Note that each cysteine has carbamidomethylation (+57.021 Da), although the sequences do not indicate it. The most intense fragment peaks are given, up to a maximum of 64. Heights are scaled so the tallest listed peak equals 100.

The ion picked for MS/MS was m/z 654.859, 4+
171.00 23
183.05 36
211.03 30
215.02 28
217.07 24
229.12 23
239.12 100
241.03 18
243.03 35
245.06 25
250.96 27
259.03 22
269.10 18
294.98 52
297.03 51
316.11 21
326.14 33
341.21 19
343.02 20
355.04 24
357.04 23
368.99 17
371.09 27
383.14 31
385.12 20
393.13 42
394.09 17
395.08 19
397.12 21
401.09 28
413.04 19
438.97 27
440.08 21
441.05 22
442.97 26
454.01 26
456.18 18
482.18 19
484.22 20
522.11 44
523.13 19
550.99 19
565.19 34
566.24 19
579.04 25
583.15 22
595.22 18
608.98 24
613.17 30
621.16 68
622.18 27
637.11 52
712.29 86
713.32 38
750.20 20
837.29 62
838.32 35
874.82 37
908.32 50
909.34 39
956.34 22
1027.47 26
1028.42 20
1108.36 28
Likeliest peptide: KEIIEVPFAPLDGVTVASEVEAFR - confident
Modified residues: none
Formula: C120H190N28O37
Calculated mass: 2615.3847 Da
Explained intensity: 40%
Bonds covered: 13 of 23
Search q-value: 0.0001
Source protein: Putative major head protein (ORF122, F1D1E5)
Measured neutral mass: 2615.407 Da
Peak identities: 393.13 y3+, 522.11 y4+, 621.16 y5+, 750.20 y6+, 837.29 y7+, 908.32 y8+, 1108.36 y10+, 371.09 b3+, 484.22 b4+, 243.03 b4++, 613.17 b5+, 712.29 b6+, 956.34 b8+, 1027.47 b9+, 241.03 b2-NH3+, 595.22 b5-H2O+, 343.02 a3+, 456.18 a4+, 523.13 y4+ isotope, 622.18 y5+ isotope, 713.32 b6+ isotope, 838.32 y7+ isotope, 1028.42 b9+ isotope

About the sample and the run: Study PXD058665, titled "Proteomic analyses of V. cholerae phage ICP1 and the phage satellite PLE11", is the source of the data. The study's record names Vibrio cholerae O1 biovar El Tor str. N16961 and Vibrio phage ICP1_2006_E. Digestion protease: trypsin. Run on Orbitrap Fusion Lumos, fragmented with HCD. Fragments were measured at unit resolution, so match them within 0.5 m/z.